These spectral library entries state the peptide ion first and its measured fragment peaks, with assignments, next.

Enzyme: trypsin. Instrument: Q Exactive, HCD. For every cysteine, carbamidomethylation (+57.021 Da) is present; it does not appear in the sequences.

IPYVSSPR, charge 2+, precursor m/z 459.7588
(101.072,44)
(102.056,20)
(110.072,33)
(115.087,9)
(120.081,100)
(129.066,13)
(129.103,51)
(130.087,13)
(133.061,9)
(133.086,11)
(136.076,44) (Y immonium)
(143.118,19)
(147.113,27)
(156.077,9)
(157.134,11)
(158.093,9) (y1-NH3)
(167.056,8)
(171.113,10)
(173.129,48)
(175.120,58) (y1)
(181.097,8)
(183.150,23) (a2)
(185.129,10)
(187.108,8)
(187.145,23)
(197.129,44)
(201.124,26)
(207.113,8)
(211.145,18) (b2)
(215.139,45)
(225.043,7)
(225.124,17)
(226.121,8)
(229.119,7)
(232.141,7)
(233.129,57)
(233.165,37)
(235.145,8)
(239.096,10)
(243.135,9)
(255.145,9) (y2-NH3)
(261.124,38)
(272.172,7) (y2)
(274.645,10)
(299.062,7)
(304.162,9)
(329.669,18)
(345.226,18)
(360.194,9) (internal PYV)
(403.215,84) (y7(2+))
(443.222,14)
(446.237,49) (y4)
(451.231,9)
(545.305,80) (y5)
(548.284,66)
(658.352,44)
(659.346,14)
(660.366,9)
(675.385,7)
(676.326,11)
(704.397,10)
(708.369,78) (y6)
(717.419,16)
(805.421,34) (y7)
ID confidence: 0.99

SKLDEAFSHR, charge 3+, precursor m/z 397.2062
(102.056,16) (E immonium)
(110.072,55) (H immonium)
(115.087,6)
(120.081,71) (F immonium)
(129.103,100)
(130.087,24)
(134.097,43)
(136.076,84)
(141.066,7)
(141.102,5)
(147.113,34)
(158.092,6) (y1-NH3)
(169.097,6)
(171.113,5)
(173.093,7)
(173.129,5)
(175.119,50) (y1)
(183.114,5)
(183.150,7)
(187.108,9)
(197.129,10)
(199.181,26)
(201.124,11)
(204.135,7)
(209.104,21)
(211.145,7)
(215.139,6)
(216.135,9) (b2)
(225.099,6)
(227.175,10)
(229.119,11)
(233.093,8)
(239.115,5)
(245.077,6)
(249.637,10)
(251.103,17)
(257.654,9)
(260.198,8)
(272.173,5)
(288.204,10)
(290.646,8)
(304.178,9)
(312.179,11) (y2)
(319.174,7)
(322.188,24)
(324.149,5)
(364.678,5) (y6-H2O(2+))
(387.199,6) (b7-H2O(2+))
(399.211,42) (y3)
(419.241,7)
(425.263,6)
(454.230,8)
(498.269,14)
(514.303,14)
(516.290,8)
(532.330,8)
(533.329,11)
(546.280,24) (y4)
(569.306,38)
(617.316,11) (y5)
(630.321,9)
(631.326,17)
(637.343,9)
(746.356,8) (y6)
ID confidence: 0.98

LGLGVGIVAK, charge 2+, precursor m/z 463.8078
(102.055,4)
(110.072,7)
(116.071,7)
(120.081,45)
(129.103,11) (y1-H2O)
(130.086,5) (y1-NH3)
(133.061,4)
(136.076,31)
(143.118,16) (a2)
(147.113,9) (y1)
(157.134,65)
(158.093,4)
(171.113,26) (b2)
(175.119,19)
(179.037,5)
(183.150,5)
(185.129,67)
(185.164,4)
(187.108,54)
(191.119,6)
(197.129,4)
(200.140,4) (y2-H2O)
(207.113,11)
(216.099,6)
(218.150,7) (y2)
(219.114,6)
(221.129,6)
(228.134,4)
(229.116,5)
(229.153,5)
(235.108,24)
(249.124,15)
(249.160,10)
(272.124,4)
(277.119,8)
(284.197,5) (b3)
(286.140,6)
(299.207,5) (y3-H2O)
(317.219,11) (y3)
(327.203,8)
(334.140,5)
(342.214,4)
(357.215,4)
(359.241,11)
(360.030,6)
(360.155,7)
(361.027,4)
(378.167,4)
(385.212,4)
(432.259,4)
(458.309,38)
(469.312,4)
(487.324,14) (y5)
(531.325,6)
(573.338,17)
(581.375,3)
(586.393,6) (y6)
(630.358,100)
(643.416,37) (y7)
(651.348,17)
(743.442,89)
(756.496,9) (y8)
(813.520,22) (y9)
(814.480,57)
ID confidence: 0.99